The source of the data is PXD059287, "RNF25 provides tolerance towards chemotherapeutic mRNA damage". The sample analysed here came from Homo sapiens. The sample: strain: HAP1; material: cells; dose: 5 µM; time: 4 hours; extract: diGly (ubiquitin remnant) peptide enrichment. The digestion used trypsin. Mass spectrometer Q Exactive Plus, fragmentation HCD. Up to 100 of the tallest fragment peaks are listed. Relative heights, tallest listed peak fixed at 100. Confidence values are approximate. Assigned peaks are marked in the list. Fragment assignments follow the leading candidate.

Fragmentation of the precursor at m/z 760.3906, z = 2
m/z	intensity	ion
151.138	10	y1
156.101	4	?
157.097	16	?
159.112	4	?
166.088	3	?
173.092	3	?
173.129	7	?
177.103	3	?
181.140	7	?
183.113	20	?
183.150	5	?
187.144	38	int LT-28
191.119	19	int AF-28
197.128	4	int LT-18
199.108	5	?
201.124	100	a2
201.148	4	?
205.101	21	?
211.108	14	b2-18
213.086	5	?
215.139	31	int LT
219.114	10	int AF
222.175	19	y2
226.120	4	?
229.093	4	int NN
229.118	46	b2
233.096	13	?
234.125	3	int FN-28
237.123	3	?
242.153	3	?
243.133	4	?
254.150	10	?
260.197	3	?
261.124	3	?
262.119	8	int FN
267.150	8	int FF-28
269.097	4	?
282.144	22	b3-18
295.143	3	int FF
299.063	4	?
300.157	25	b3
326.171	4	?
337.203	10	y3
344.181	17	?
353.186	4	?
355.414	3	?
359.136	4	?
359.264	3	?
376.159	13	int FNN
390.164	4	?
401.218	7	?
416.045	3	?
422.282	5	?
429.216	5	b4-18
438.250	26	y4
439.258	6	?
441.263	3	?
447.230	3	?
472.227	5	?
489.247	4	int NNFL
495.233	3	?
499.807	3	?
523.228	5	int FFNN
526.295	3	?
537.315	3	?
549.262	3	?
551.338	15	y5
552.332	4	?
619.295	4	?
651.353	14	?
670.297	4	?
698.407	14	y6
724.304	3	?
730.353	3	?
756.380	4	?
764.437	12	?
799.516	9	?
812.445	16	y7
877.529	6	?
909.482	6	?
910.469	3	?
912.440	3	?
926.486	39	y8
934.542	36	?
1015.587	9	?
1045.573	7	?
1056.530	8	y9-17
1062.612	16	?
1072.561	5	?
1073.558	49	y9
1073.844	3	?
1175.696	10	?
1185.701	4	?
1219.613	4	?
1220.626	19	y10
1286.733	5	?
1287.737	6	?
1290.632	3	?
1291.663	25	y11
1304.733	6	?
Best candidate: EVAFFNNFLTDAK[Label:2H(4)]
Confidence in the match: 99%
Modified residues: a SILAC label on K13; Precursor error: +0.7 ppm; Intensity explained: 59%; Bonds covered: 11 of 12; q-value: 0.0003; Taxon: Homo sapiens; Order not fixed by the main ion series: E1-V2